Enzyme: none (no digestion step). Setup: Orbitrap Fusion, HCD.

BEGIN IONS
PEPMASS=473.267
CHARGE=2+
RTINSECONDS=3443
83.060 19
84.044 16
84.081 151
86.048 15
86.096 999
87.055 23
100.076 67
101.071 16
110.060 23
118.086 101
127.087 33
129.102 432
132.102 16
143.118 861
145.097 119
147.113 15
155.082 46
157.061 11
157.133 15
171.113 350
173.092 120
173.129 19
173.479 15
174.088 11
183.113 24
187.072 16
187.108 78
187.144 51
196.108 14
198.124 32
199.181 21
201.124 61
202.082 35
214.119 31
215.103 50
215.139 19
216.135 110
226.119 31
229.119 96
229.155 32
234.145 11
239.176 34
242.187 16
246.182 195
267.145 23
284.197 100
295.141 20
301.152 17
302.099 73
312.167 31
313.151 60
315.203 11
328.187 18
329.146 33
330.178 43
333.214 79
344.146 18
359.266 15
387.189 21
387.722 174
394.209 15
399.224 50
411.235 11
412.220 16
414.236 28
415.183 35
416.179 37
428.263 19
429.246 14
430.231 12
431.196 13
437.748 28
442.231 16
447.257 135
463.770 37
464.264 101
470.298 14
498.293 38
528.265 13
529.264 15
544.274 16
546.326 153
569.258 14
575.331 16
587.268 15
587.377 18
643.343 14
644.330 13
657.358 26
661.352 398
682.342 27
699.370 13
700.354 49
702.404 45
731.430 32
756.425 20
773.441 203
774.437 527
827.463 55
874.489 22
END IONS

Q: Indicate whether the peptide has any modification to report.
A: Nope.

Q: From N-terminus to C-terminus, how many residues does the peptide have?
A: The peptide has 9 residues.

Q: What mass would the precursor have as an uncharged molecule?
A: M = (m/z − 1.00728) × 2 = 944.519 Da.

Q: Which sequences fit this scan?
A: {"ATADDLIKV": "99%"}

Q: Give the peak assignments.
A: imm. K-NH3 at 84.081, imm. L/I at 86.096, y1-H2O at 100.076, y1 at 118.086, a2 at 145.097, b2-H2O at 155.082, b2 at 173.092, a3 at 216.135, b3-H2O at 226.119, y2-NH3 at 229.155, y2 at 246.182, internal ADD at 302.099, internal DDL at 344.146, y3 at 359.266, internal ADDL at 415.183, y8²⁺ at 437.748, parent-H2O²⁺ at 464.264, internal DLIK at 470.298, b6-H2O at 569.258, b6 at 587.268, y5 at 587.377, b7-H2O at 682.342, b7 at 700.354, y6 at 702.404, y7 at 773.441, y8 at 874.489

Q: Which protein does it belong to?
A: DNA damage-binding protein 1 (DDB1, Q16531), residues 1124 to 1132.

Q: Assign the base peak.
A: The signal at m/z 86.096 corresponds to imm. L/I, namely the immonium ion of leucine or isoleucine.